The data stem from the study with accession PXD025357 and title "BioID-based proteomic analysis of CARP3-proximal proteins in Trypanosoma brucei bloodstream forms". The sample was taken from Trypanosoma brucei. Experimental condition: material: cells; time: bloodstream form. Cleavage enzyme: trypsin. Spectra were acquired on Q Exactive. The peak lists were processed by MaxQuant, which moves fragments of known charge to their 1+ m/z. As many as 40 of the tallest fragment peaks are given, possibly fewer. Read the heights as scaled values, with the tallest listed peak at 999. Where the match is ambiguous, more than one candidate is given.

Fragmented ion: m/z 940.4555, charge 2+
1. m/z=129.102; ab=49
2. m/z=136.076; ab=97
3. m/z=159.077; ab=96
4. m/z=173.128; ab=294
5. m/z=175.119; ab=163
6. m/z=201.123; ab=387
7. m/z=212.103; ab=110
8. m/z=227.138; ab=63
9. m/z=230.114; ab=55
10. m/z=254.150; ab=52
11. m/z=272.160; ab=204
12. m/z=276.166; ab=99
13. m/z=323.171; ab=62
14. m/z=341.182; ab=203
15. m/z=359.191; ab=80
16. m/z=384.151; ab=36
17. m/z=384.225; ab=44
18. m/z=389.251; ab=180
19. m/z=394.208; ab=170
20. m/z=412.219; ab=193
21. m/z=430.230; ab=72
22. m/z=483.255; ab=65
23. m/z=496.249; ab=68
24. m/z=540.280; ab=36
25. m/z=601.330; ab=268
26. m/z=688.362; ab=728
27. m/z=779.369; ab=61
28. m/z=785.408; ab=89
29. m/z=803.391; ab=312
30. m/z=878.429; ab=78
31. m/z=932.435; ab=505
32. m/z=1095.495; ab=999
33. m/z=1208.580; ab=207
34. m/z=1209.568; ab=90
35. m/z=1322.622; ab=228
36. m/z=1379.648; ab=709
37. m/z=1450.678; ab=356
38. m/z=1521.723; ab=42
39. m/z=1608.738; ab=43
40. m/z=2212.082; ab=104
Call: SLASAAGNLYEDSPDLTR
How sure: 0.99
Modifications: none
Chemical formula: C79H126N22O31
Calculated mass: 1878.8959 Da
Precursor mass error: +0.3 ppm
Intensity explained: 89%
Bond coverage: 15 of 17
From protein: propanoyl-CoA C-acyltransferase (Tb08.26A17.500, Q57XD5)
Location: 290-307
Order taken from the database: S1-L2, P14-D15
Assignments:
* 136.076 = immonium Y
* 159.077 = internal AS
* 173.128 = a2
* 175.119 = y1
* 201.123 = b2
* 212.103 = internal ASA-H2O
* 230.114 = internal ASA
* 254.150 = b3-H2O
* 272.160 = b3
* 276.166 = y2
* 341.182 = b4-H2O
* 359.191 = b4
* 389.251 = y3
* 412.219 = b5-H2O
* 430.230 = b5
* 483.255 = b6-H2O
* 540.280 = b7-H2O
* 601.330 = y5
* 688.362 = y6
* 785.408 = b9
* 803.391 = y7
* 932.435 = y8
* 1095.495 = y9
* 1208.580 = y10
* 1322.622 = y11
* 1379.648 = y12
* 1450.678 = y13
* 1521.723 = y14
* 1608.738 = y15